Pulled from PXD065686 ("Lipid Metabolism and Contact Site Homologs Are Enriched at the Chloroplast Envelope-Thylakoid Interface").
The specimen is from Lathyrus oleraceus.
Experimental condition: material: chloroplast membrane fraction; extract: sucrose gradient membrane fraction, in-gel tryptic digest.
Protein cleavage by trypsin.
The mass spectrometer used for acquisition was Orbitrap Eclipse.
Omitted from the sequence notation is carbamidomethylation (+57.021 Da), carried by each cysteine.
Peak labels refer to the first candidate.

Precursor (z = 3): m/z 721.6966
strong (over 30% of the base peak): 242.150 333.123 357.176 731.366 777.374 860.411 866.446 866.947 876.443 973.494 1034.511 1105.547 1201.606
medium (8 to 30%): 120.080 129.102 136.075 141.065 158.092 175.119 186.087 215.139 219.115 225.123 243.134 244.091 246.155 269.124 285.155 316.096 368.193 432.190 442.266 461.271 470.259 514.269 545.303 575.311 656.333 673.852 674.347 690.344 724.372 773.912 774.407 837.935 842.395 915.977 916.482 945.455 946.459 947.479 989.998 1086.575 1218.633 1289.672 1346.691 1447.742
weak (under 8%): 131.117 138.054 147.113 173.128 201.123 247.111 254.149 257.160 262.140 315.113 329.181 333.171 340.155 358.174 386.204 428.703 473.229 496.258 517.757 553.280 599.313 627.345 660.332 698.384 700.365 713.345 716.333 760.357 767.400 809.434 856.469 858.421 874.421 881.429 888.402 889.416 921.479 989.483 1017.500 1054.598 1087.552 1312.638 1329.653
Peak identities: y12-NH3 1201.606, y10 1034.511, b3 333.123, y11 1105.547, y19++ 13C 866.947, y7 777.374, y19++ 866.446, y8 876.443, int. GAL 242.150, y9 947.479, y20++ 13C 916.482, y14 1346.691, y12 1218.633, int. M[Oxidation]V-CO 219.115, y15 1447.742, y15++ 724.372, y20++ 915.977, b2 186.087, b3-CH4SO 269.124, a2 158.092, y5 575.311, y18++ 837.935, int. VGGA 285.155, b3-NH3 316.096, y14++ 13C 674.347, b4 432.190, b4-CH4SO 368.193, y1-H2O 129.102, b11 945.455, y6 690.344, y13 1289.672, y4 461.271, y16++ 773.912, y14++ 673.852, y10-NH3 1017.500, y11-H2O 1087.552, b3-H2O 315.113, y7-NH3 760.357, y1 147.113, int. GAVT 329.181, int. M[Oxidation]V 247.111, y10++ 517.757, int. VT 201.123, y11++ 553.280, y8-H2O 858.421, p-CH4SO+++ 700.365, int. VT-CO 173.128, int. N[Deamidated]NK 358.174, y3 333.171, y21++ 989.483, y14-NH3 1329.653, y2 262.140, y17++ 809.434, b8 716.333, b10 874.421
Assignment: NAM[Oxidation]VGGAVTGALASAVSN[Deamidated]NKADK
Confidence: fairly high
Alternatives: NAM[Oxidation]VGGAVTGALASAVSNN[Deamidated]KADK [very low]
Modifications: oxidation on M3 and deamidation on N18 | Formula: C88H151N27O34S | Monoisotopic mass: 2162.0637 Da | Intensity explained: 61% | Measured neutral mass: 2162.068 Da | Stretches of unproven order: N1-A2